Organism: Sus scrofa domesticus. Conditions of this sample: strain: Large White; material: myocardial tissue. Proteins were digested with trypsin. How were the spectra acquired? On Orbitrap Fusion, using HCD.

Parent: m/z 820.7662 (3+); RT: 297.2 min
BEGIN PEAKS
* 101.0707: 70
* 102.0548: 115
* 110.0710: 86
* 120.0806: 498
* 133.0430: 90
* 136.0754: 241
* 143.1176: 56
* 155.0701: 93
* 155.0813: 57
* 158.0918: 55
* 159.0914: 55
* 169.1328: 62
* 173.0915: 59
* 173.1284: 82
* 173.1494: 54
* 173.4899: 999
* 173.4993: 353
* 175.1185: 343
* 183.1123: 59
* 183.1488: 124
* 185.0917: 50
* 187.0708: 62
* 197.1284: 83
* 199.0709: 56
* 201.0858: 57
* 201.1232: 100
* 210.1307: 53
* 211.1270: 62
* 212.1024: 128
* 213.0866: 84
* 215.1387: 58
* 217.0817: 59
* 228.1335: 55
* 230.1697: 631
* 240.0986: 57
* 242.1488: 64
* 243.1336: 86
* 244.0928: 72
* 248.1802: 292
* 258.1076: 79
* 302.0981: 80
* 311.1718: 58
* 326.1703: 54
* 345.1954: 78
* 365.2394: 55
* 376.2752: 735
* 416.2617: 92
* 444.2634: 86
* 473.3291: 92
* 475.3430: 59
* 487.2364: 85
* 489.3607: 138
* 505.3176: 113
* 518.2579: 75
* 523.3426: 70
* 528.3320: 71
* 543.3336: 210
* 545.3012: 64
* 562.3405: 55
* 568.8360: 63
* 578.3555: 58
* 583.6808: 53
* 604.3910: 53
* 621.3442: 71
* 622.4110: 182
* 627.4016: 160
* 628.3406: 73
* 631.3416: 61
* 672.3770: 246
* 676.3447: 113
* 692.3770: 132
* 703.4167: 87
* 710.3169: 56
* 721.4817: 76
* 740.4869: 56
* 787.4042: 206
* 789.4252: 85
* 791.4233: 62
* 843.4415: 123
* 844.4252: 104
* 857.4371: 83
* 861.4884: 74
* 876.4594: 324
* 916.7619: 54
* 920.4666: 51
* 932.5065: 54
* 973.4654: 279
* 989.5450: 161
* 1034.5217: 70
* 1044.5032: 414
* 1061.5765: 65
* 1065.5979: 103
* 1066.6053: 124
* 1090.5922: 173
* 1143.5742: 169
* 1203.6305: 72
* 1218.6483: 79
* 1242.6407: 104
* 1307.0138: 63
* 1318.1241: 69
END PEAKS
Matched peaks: 175.1185 y1 +R, 416.2617 y3 +QL, 545.3012 y4 +E, 676.3447 y5 +M, 789.4252 y6 +L, 876.4594 y7 +S, 989.5450 y8 +L, 1090.5922 y9 +T, 1218.6483 y10 +Q, 345.1954 b1 +[+229.1629]-D, 444.2634 b2 +V, 543.3336 b3 +V, 672.3770 b4 +E, 787.4042 b5 +N[+0.9840], 844.4252 b6 +G, 973.4654 b7 +E, 1044.5032 b8 +A, 1143.5742 b9 +V, 1242.6407 b10 +V, 158.0918 y1-NH3, 240.0986 int. GEA-H2O, 258.1076 int. GEA, 302.0981 int. EN[+0.9840]G, 101.0707 Imm-Q, 102.0548 Imm-E, 230.1697 whole tag
ID: [+229.1629]-DVVEN[+0.9840]GEAVVQTLSLMEQLR (99%)
Monoisotopic mass: 2459.2780 Da
Precursor mass error: -0.5 ppm
Precursor neutral mass: 2459.277 Da
Order not fixed by the main ion series: Q18-L19